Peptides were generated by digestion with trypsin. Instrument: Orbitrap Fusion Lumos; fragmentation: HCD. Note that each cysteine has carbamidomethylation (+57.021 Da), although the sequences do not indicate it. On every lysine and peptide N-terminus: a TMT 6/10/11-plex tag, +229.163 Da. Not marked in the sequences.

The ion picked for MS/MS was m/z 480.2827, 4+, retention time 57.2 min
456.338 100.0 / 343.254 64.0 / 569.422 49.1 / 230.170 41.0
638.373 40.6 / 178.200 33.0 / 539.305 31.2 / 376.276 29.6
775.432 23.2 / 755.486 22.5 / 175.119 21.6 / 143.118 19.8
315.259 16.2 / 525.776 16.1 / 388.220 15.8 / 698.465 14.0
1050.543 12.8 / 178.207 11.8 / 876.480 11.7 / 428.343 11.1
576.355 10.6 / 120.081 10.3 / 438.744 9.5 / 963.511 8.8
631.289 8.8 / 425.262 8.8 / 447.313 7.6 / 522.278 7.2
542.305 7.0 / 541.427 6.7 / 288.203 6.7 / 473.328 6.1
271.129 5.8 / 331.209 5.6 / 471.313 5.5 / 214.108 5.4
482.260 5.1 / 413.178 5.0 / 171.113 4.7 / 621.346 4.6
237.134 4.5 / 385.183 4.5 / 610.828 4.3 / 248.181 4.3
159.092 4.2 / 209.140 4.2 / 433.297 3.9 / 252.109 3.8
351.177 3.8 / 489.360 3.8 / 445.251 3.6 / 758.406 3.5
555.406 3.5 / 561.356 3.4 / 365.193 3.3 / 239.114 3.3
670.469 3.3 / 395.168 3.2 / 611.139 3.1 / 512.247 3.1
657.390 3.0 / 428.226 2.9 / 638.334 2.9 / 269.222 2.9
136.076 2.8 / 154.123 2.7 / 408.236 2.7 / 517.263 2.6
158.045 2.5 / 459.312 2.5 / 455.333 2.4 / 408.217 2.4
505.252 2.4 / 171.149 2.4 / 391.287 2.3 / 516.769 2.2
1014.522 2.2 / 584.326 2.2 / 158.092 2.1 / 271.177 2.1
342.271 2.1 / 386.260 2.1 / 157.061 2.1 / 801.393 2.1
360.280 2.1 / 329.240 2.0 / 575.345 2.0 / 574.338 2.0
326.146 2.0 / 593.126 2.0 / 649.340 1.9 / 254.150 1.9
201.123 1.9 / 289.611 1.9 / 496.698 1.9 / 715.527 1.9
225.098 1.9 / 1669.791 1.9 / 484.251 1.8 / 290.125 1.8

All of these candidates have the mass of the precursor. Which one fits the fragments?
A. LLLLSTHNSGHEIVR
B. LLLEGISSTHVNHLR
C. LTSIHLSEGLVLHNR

It is B, LLLEGISSTHVNHLR.

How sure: 99%
Fragment annotation: 456.34 is b2+, 343.25 is b1+, 569.42 is b3+, 230.17 is intact tag, 638.37 is y5+, 539.31 is y4+, 775.43 is y6+, 755.49 is b5+, 175.12 is y1+, 143.12 is internal GI-CO, 315.26 is a1+, 525.78 is y9++, 388.22 is y6++, 698.47 is b4+, 1050.54 is y9+, 876.48 is y7+, 428.34 is a2+, 438.74 is y7++, 963.51 is y8+, 425.26 is y3+, 522.28 is y4-NH3+, 541.43 is a3+, 288.20 is y2+, 482.26 is y8++, 413.18 is internal SSTH, 171.11 is internal GI, 621.35 is y5-NH3+, 237.13 is internal HV, 610.83 is y11++, 209.14 is internal HV-CO, 252.11 is internal NH, 351.18 is internal HVN, 758.41 is y6-NH3+, 365.19 is internal NHL, 239.11 is internal TH, 670.47 is a4+, 408.24 is y3-NH3+, 517.26 is y9-NH3++, 516.77 is y9-H2O++, 158.09 is y1-NH3+, 271.18 is y2-NH3+, 326.15 is internal STH, 201.12 is internal IS